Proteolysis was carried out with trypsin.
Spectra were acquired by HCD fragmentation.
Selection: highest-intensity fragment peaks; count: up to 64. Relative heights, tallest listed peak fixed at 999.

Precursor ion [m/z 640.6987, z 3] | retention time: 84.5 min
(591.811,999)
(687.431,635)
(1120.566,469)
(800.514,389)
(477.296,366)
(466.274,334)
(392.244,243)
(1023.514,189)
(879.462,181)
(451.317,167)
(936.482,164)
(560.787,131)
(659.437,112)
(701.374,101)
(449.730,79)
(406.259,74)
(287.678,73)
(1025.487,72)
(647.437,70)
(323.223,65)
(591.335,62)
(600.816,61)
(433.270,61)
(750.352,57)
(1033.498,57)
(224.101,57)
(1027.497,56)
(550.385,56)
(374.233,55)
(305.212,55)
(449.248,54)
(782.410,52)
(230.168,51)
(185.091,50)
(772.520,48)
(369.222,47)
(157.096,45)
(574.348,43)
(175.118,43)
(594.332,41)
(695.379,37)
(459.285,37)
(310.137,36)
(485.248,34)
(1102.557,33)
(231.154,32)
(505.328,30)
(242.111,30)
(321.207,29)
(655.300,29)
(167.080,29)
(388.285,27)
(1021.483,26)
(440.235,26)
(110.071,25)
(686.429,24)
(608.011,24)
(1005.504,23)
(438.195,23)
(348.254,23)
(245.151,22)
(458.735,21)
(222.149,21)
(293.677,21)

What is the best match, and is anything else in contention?
(+304.21)-TAPILPSGPSTQPPPR
Assignment confidence: very high

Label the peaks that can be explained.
{"int PS-CO": 157.096, "int PS-H2O": 167.080, "y1": 175.118, "int PS": 185.091, "int PSG-H2O": 224.101, "int PSG": 242.111, "cleaved tag": 305.212, "y3": 369.222, "b1": 406.259, "y8^2": 440.235, "y4-NH3": 449.248, "b2-H2O": 459.285, "y4": 466.274, "b2": 477.296, "y11^2": 560.787, "b3": 574.348, "y5": 594.332, "a4": 659.437, "b4": 687.431, "y6": 695.379, "a5": 772.520, "y7": 782.410, "b5": 800.514, "y8": 879.462, "y9": 936.482, "y10-H2O": 1005.504, "y10": 1023.514, "y11-H2O": 1102.557, "y11": 1120.566}

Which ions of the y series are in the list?
y1, y3, y4, y5, y6, y7, y8, y9, y10 and y11.

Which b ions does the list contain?
b1, b2, b3, b4 and b5.

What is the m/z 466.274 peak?
m/z: 466.274 | Ion: y4 | Description: the last 4 residues (PPPR), charge 1+

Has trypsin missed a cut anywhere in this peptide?
None present.